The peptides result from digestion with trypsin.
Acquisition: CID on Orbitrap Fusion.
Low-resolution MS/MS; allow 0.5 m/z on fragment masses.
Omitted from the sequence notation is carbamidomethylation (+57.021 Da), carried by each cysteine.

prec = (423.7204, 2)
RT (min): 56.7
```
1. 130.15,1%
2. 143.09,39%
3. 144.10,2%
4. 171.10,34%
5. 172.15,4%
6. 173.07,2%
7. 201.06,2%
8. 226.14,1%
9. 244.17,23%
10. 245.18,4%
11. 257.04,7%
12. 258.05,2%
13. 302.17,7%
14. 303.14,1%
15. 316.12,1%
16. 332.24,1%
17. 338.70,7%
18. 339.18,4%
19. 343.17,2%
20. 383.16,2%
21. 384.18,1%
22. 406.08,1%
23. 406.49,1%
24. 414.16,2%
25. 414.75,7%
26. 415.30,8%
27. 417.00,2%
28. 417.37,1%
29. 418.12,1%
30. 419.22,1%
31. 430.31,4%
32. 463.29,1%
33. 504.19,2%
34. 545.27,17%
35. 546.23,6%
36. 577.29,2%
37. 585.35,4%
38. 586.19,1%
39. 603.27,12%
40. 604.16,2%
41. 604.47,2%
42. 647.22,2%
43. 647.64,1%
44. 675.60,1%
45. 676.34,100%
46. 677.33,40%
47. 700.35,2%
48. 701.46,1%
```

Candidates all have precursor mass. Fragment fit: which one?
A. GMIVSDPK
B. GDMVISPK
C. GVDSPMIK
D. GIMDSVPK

Option D.

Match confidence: 99%
Fragment annotation: 143.09 a2; 171.10 b2; 244.17 y2; 302.17 b3; 338.70 y6^2; 343.17 y3; 414.75 precursor-H2O^2; 430.31 y4; 545.27 y5; 546.23 y5 13C; 585.35 b6-H2O; 586.19 b6-H2O 13C; 603.27 b6; 604.16 b6 13C; 676.34 y6; 677.33 y6 13C